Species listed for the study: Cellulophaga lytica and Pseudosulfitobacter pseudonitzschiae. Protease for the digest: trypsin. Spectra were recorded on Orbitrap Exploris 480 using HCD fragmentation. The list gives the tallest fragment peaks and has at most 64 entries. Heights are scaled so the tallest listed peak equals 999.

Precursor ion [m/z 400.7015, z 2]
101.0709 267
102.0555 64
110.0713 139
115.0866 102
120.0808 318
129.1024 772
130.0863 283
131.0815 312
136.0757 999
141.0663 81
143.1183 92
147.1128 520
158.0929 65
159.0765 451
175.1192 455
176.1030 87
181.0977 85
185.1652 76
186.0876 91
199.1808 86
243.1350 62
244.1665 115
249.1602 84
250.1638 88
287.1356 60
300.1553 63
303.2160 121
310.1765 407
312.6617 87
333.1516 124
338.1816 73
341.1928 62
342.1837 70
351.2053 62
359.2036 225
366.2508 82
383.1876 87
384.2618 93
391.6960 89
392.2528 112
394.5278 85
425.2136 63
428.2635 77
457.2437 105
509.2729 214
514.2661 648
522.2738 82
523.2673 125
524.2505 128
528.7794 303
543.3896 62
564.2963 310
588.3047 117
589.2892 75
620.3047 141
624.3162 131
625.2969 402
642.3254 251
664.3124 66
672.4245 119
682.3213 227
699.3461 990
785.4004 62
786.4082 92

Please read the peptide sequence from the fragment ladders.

Precursor at m/z 400.7015 and 2+, hence neutral mass 799.388 Da.

The y ions, taken from the C-terminus, build up from water plus a proton (19.018):
y1 147.1128: +128.0950 = K
y2 310.1765: +163.0637 = Y
y3 457.2437: +147.0672 = F
y4 514.2661: +57.0224 = G
y5 642.3254: +128.0593 = Q
y6 699.3461: +57.0207 = G
Taking the last y ion from MH+ leaves 101.05 = T

b-ion ladder, read starting at the N-terminus, from a single proton (1.007):
b2 159.0765: +158.0692 = a gap consistent with A + S, or G + T
b3 287.1356: +128.0591 = Q

Peptide: TGQGFYK | calculated mass: 799.386 Da.

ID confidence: confident
Fragment ions: immonium Q at 101.0709; immonium F at 120.0808; y(1)-H2O at 129.1024; y(1)-NH3 at 130.0863; a(2) at 131.0815; immonium Y at 136.0757; b(2)-H2O at 141.0663; y(1) at 147.1128; internal-GQ-CO at 158.0929; b(2) at 159.0765; internal-GQ at 186.0876; b(3) at 287.1356; y(2) at 310.1765; precursor-H2O++ at 391.6960; y(3) at 457.2437; y(4) at 514.2661; y(5)-NH3 at 625.2969; y(5) at 642.3254; y(6)-NH3 at 682.3213; y(6) at 699.3461